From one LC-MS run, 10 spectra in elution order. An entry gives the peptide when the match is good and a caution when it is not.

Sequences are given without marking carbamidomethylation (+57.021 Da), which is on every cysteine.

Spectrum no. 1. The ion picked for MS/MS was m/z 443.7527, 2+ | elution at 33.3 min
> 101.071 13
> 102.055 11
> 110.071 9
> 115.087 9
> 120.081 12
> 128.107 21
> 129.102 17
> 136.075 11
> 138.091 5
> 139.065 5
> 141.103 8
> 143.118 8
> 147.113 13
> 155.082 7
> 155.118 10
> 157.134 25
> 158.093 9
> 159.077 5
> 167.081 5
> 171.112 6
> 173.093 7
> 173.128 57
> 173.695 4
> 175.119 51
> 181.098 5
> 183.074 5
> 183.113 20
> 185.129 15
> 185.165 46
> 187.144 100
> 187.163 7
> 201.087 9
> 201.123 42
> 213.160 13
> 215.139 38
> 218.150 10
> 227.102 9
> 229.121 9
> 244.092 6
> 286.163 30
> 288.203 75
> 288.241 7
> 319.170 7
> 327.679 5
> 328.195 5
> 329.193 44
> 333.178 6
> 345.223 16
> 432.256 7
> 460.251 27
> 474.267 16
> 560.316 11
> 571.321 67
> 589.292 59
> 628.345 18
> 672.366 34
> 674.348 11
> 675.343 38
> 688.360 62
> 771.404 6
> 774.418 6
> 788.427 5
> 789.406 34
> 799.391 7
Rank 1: TLTPEVAR
Match probability: 0.85
Alternative assignments: another sequence or form 0.15
Error: -1.3 ppm | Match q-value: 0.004
Fragment assignments: 187.14 = a(2), 571.32 = y(5), 175.12 = y(1), 215.14 = b(2), 672.37 = y(6), 286.16 = y(5)^2+, 345.22 = y(3), 474.27 = y(4), 102.06 = E immonium, 158.09 = y(1)-NH3, 229.12 = y(4)-NH3^2+, 327.68 = y(6)-H2O^2+, 328.20 = y(3)-NH3
Likely also present: VTVEGDLR, charge 2, m/z 444.74; its peaks: 201.12 = b(2), 288.20 = y(2), 460.25 = y(4), 589.29 = y(5), 688.36 = y(6), 789.41 = y(7)

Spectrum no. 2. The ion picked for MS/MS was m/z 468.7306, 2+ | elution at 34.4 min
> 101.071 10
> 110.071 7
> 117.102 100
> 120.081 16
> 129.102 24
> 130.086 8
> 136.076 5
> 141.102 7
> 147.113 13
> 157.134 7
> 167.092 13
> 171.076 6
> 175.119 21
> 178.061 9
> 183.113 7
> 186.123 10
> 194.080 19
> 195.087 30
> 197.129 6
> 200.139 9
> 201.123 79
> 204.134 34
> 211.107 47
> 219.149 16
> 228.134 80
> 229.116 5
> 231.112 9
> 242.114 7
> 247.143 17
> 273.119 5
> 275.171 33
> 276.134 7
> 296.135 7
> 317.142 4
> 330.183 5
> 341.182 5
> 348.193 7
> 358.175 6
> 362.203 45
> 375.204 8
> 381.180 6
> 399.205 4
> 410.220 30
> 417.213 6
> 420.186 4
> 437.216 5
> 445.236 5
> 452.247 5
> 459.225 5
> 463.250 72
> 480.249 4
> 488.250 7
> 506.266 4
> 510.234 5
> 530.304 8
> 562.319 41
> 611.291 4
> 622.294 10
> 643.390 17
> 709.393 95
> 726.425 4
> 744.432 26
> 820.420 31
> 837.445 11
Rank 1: no reliable match
Some peaks fit a peptide that may have been co-isolated: VQFVTSAGK, charge 2, m/z 468.76; its peaks: 147.11 = y(1), 204.13 = y(2), 228.13 = b(2), 275.17 = y(3), 362.20 = y(4), 375.20 = b(3), 463.25 = y(5), 562.32 = y(6), 709.39 = y(7), 837.45 = y(8)

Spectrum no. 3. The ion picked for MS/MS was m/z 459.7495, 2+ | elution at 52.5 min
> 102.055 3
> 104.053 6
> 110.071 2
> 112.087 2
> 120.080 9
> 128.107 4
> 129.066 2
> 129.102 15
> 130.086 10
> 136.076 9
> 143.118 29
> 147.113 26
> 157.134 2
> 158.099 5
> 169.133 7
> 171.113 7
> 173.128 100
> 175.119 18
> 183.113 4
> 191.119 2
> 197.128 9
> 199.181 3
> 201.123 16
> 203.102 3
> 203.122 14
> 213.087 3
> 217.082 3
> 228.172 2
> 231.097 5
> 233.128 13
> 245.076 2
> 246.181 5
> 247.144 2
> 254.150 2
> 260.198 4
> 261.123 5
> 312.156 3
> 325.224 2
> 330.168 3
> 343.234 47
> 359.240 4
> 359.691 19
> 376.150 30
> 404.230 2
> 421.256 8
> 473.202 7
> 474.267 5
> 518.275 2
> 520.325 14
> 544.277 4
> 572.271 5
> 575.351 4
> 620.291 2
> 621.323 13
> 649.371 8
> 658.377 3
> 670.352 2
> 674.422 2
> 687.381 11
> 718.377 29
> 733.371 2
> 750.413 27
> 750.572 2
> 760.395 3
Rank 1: SLPYDPVK
Match probability: 0.80
Alternative assignments: another sequence or form 0.20
Fragment assignments: 173.13 = a(2), 343.23 = y(3), 376.15 = internal PYD, 718.38 = y(6), 147.11 = y(1), 359.69 = y(6)^2+, 201.12 = b(2), 129.10 = y(1)-H2O, 621.32 = y(5), 233.13 = internal PY-CO, 130.09 = y(1)-NH3, 136.08 = Y immonium, 197.13 = internal PV, 473.20 = internal PYDP, 169.13 = internal PV-CO, 261.12 = internal PY, 572.27 = internal PYDPV, 246.18 = y(2), 183.11 = b(2)-H2O, 312.16 = internal DPV, 213.09 = internal DP, 325.22 = y(3)-H2O, 228.17 = y(2)-H2O

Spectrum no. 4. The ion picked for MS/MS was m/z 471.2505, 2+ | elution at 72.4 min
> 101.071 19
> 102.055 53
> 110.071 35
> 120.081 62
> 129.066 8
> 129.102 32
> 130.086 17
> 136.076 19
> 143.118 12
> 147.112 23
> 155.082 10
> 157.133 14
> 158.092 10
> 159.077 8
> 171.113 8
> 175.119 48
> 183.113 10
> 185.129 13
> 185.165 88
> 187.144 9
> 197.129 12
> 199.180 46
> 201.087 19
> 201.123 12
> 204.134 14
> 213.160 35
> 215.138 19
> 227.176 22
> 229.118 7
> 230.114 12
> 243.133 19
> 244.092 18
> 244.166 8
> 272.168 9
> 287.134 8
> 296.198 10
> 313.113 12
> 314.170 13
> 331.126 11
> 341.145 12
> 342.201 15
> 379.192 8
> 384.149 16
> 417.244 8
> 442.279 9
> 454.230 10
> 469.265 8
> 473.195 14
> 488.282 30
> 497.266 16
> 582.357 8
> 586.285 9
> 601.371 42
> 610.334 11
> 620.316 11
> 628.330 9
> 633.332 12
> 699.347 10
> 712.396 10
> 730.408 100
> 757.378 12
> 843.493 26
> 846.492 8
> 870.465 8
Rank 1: unknown
Some peaks fit a peptide that may have been co-isolated: VLELALER, charge 2, m/z 471.78; its peaks: 175.12 = y(1), 213.16 = b(2), 342.20 = b(3), 417.24 = y(3), 488.28 = y(4), 601.37 = y(5), 730.41 = y(6), 843.49 = y(7)

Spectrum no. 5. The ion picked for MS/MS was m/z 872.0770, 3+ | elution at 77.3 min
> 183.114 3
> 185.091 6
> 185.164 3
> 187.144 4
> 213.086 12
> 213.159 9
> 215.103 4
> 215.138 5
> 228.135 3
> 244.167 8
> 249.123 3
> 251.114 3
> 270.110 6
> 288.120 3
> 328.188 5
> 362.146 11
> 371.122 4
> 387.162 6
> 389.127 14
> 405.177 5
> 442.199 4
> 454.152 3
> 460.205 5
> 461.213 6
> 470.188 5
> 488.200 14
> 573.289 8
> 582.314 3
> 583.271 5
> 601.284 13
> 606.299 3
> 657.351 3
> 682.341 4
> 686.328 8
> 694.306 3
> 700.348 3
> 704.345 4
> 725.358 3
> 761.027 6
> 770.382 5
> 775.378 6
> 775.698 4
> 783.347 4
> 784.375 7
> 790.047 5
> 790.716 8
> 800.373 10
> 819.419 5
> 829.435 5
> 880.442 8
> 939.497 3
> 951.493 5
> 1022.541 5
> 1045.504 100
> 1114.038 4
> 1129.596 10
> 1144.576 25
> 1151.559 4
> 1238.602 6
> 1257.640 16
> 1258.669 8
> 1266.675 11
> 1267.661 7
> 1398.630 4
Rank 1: unidentified
Some peaks fit a peptide that may have been co-isolated: TGDDVLVPENVYGPNR, charge 2, m/z 872.93; its peaks: 389.13 = b(4), 488.20 = b(5), 601.28 = b(6), 606.30 = y(5), 700.35 = b(7), 1045.50 = y(9), 1144.58 = y(10)

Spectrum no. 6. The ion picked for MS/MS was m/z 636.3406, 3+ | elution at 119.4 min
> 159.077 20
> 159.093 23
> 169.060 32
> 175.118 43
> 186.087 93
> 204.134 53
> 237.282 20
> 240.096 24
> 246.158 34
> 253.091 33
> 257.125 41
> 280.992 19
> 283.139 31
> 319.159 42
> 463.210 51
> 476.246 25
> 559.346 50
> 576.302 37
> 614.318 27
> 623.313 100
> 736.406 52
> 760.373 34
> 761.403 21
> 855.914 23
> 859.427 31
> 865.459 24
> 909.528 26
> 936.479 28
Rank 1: MKSVDQAVLAQLFTEAR
Match probability: 0.90
Error: +0.9 ppm | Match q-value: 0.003
Fragment assignments: 623.31 = y(5), 736.41 = y(6), 175.12 = y(1), 760.37 = b(7), 246.16 = y(2), 859.43 = b(8), 476.25 = y(4)

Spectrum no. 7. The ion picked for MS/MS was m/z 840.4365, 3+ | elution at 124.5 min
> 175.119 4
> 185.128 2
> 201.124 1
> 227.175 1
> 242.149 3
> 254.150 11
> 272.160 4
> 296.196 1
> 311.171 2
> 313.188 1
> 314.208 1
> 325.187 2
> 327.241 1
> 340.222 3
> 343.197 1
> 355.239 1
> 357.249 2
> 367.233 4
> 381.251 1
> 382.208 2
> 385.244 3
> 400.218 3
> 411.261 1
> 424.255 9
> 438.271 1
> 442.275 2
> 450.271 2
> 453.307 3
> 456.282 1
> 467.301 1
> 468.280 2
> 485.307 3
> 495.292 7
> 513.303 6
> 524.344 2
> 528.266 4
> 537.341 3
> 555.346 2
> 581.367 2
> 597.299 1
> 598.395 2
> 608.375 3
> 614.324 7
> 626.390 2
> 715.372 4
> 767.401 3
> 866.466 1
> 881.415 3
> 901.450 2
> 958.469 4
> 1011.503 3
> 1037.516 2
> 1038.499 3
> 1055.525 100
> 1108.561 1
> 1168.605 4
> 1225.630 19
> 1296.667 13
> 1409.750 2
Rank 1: none found
Some peaks fit a peptide that may have been co-isolated: ASLLAGLPGWTPVQDR, charge 2, m/z 840.95; its peaks: 175.12 = y(1), 272.16 = b(3), 385.24 = b(4), 456.28 = b(5), 513.30 = b(6), 614.32 = y(5), 626.39 = b(7), 715.37 = y(6), 901.45 = y(7), 958.47 = y(8), 1055.53 = y(9), 1168.61 = y(10), 1225.63 = y(11), 1296.67 = y(12), 1409.75 = y(13)

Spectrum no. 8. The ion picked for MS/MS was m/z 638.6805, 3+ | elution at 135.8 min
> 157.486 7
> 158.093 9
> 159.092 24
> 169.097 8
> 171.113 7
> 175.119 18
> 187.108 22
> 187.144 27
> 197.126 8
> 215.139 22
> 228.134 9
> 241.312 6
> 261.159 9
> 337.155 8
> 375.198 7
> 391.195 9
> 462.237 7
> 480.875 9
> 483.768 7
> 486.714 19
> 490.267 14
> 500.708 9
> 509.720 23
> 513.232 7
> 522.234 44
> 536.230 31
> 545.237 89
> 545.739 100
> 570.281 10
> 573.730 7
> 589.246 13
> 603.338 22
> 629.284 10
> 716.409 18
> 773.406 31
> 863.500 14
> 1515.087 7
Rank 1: TLEEPPPSTVFLLVTDR
Match probability: 0.90
Error: +2.6 ppm | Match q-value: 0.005
Fragment assignments: 187.14 = a(2), 215.14 = b(2), 603.34 = y(5), 175.12 = y(1), 863.50 = y(7), 490.27 = y(4), 570.28 = b(5), 391.20 = y(3), 158.09 = y(1)-NH3, 197.13 = b(2)-H2O

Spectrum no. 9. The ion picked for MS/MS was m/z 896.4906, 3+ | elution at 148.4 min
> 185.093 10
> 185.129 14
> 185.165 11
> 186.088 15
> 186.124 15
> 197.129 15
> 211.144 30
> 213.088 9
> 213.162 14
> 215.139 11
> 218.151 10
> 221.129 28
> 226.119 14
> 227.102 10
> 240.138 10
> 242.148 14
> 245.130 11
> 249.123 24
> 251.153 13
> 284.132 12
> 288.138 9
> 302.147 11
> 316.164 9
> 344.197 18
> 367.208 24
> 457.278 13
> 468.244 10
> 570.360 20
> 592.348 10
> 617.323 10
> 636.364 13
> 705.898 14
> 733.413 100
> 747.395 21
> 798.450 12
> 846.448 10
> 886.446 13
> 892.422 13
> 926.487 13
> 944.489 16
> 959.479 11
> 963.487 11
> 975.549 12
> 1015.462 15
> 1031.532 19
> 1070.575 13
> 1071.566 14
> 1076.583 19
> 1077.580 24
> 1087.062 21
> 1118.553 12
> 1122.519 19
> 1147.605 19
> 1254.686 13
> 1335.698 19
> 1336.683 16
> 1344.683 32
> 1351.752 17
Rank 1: LPFVLLNGASGIAVGMATEIPPHNLR
Match probability: 0.90
Error: -4.8 ppm | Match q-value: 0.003
Fragment assignments: 733.41 = y(6), 211.14 = b(2), 367.21 = y(6)^2+, 1077.58 = y(9) iso1, 570.36 = b(5), 1335.70 = y(12), 1147.61 = y(10), 1076.58 = y(9), 344.20 = internal PFV, 242.15 = internal GIA, 457.28 = b(4), 636.36 = y(5), 975.55 = y(8), 288.14 = internal VGM

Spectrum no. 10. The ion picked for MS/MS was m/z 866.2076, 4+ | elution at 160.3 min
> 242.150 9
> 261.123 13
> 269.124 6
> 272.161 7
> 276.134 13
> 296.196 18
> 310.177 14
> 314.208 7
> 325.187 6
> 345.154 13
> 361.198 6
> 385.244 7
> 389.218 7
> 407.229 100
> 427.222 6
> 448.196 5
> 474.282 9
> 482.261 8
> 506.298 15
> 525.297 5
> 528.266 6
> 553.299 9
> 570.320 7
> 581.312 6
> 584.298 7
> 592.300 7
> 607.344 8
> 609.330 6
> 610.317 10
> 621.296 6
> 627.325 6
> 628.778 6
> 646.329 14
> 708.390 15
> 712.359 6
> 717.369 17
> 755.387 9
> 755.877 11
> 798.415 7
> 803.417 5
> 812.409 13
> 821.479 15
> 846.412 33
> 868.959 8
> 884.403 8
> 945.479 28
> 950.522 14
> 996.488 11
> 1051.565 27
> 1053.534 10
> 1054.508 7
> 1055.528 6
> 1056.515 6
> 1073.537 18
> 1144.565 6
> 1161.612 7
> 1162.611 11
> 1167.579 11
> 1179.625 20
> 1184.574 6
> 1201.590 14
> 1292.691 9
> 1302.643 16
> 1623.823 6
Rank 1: unassigned
Some peaks fit a peptide that may have been co-isolated: IVDNATGEVLTALTQQVEAGDIWR, charge 3, m/z 867.12; its peaks: 361.20 = y(2), 474.28 = y(3), 646.33 = y(5), 717.37 = y(6), 846.41 = y(7), 945.48 = y(8), 1073.54 = y(9), 1201.59 = y(10), 1302.64 = y(11)

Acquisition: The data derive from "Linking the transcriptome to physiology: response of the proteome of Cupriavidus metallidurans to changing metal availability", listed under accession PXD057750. Taxonomy: Cupriavidus metallidurans CH34. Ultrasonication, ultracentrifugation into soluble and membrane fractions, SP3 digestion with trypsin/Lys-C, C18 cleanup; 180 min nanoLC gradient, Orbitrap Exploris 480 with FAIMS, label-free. Sample details: medium: Tris-buffered mineral salt medium with sodium gluconate. For digestion, trypsin was used. The measurements used Orbitrap Exploris 480 as the mass spectrometer and HCD for fragmentation.